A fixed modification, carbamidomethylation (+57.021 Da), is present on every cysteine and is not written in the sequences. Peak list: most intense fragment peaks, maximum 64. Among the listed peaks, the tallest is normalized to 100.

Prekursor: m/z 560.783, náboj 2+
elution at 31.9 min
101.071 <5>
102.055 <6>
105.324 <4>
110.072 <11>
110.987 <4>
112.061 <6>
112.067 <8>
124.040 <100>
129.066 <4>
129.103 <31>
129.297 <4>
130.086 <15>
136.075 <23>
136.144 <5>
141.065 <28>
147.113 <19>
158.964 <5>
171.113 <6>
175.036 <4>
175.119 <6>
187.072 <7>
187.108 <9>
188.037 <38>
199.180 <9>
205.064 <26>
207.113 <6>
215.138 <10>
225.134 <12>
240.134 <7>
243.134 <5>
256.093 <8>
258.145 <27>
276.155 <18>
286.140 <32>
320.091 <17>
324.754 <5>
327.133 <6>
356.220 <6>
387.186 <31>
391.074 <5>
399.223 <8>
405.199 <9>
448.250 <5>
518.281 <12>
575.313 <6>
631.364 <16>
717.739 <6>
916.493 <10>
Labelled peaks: 147.113 -> y1+ +K | 276.155 -> y2+ +E | 405.199 -> y3+ +E | 518.281 -> y4+ +I | 631.364 -> y5+ +L | 916.493 -> y8+ +DAV | 205.064 -> b2+ +GM(ox) | 320.091 -> b3+ +D | 129.103 -> y1-H2O+ | 130.086 -> y1-NH3+ | 258.145 -> y2-H2O+ | 387.186 -> y3-H2O+ | 141.065 -> b2-CH4SO+ | 256.093 -> b3-CH4SO+ | 286.140 -> internal DAV | 356.220 -> internal LIE | 399.223 -> internal DAVL | 102.055 -> imm E
Matches:
1) GM(ox)DAVLIEEK [99%]
Chemical formula: C47H81N11O18S
Calculated monoisotopic mass: 1119.5482 Da
Intensity explained: 49%
Bond coverage: 7 of 9
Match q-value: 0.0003
Protein match: Acetate kinase (ackA, S5ZP21)
Protein positions: 47-56
Observed mass: 1119.551 Da
Residues the ladder does not order: G1-M2, A4-V5

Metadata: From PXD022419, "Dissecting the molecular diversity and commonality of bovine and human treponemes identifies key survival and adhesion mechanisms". Conditions of this sample: organism: Treponema pedis; material: cell pellet. Proteolysis was carried out with trypsin. Acquisition instrument: Q Exactive.